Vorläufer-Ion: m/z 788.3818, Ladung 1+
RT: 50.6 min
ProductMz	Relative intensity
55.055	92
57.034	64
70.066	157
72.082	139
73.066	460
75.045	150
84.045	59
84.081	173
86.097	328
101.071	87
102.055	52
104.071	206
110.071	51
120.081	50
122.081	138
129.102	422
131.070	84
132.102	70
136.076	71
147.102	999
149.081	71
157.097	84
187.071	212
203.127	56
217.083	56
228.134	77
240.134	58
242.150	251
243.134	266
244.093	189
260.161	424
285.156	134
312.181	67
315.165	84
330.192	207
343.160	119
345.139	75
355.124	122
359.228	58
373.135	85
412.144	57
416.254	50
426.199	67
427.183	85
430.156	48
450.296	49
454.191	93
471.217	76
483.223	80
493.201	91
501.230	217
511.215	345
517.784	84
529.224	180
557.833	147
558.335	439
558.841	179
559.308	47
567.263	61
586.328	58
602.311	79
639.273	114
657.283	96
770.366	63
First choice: GEGEGVQL - 0.98
Mods: none
Theoretical neutral mass: 787.3712 Da
Mass error: +4.2 ppm
Explained intensity: 39%
Backbone bonds with an ion: 6 of 7
Precursor neutral mass: 787.375 Da
Order not fixed by the main ion series: G1-E2
Peak labels: 72.082 Imm-V; 84.045 Imm-E-18; 86.097 Imm-L/I; 101.071 Imm-Q; 102.055 Imm-E; 132.102 y1; 187.071 b2; 242.150 y2-18; 244.093 b3; 260.161 y2; 285.156 internal GVQ; 343.160 internal GEGV; 345.139 a4; 355.124 b4-18; 359.228 y3; 373.135 b4; 412.144 b5-18; 416.254 y4; 430.156 b5; 501.230 a6; 511.215 b6-18; 529.224 b6; 602.311 y6; 639.273 b7-18; 657.283 b7; 770.366 prec-18

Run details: Origin (species): Homo sapiens. Sample details: strain: HMy2.C1R transfected with HLA-B*40:02; material: B lymphoblastoid cells; extract: HLA class I-bound peptides (W6/32 immunoaffinity, acid elution). Protease: none. Mass spectrometer Q Exactive, fragmentation HCD.